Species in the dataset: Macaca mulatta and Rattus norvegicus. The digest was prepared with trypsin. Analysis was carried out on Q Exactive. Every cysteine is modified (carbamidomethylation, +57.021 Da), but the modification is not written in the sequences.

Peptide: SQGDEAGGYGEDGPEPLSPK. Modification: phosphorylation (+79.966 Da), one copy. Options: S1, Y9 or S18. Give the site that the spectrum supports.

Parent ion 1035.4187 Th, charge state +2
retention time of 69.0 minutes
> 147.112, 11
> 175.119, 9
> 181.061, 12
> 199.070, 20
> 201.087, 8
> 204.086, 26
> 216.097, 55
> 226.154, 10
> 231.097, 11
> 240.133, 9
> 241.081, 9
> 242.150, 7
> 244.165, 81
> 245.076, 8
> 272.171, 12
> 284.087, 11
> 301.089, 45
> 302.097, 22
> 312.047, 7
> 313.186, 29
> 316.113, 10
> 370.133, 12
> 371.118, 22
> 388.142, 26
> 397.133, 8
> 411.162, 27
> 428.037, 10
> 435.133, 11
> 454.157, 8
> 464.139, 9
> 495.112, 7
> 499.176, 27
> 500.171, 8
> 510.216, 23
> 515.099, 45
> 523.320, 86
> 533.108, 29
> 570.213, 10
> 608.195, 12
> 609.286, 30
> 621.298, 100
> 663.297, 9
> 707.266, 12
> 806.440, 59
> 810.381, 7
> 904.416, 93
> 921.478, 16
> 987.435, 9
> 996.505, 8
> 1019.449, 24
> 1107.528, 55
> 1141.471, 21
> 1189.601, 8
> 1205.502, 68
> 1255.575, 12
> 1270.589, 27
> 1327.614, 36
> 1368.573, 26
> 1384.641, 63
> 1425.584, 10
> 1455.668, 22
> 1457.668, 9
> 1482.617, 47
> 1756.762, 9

Ion(s) y5 at 621.298, y8 at 904.416 and y11 at 1205.502: match for S18, no match for Y9. Looking at y5 at 621.298, y8 at 904.416 and y11 at 1205.502, the match is with S18, not with S1. The modification sits at S18, so the peptide is SQGDEAGGYGEDGPEPLS(+79.97)PK.

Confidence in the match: high
Interpreted peaks: 147.11 y1 | 199.07 b2-NH3 | 201.09 EA internal | 216.10 b2 | 226.15 y2-H2O | 244.17 y2 | 245.08 DE internal | 284.09 GDE-H2O internal | 302.10 GDE internal | 313.19 y3-H3PO4 | 316.11 DEA internal | 370.13 b4-H2O | 371.12 b4-NH3 | 388.14 b4 | 411.16 y3 | 499.18 b5-H2O | 523.32 y5-H3PO4 | 570.21 b6-H2O | 621.30 y5 | 806.44 y8-H3PO4 | 904.42 y8 | 1019.45 y9 | 1107.53 y11-H3PO4 | 1205.50 y11 | 1270.59 y12-H3PO4 | 1327.61 y13-H3PO4 | 1368.57 y12 | 1384.64 y14-H3PO4 | 1425.58 y13 | 1455.67 y15-H3PO4 | 1482.62 y14 | 1756.76 y18-H3PO4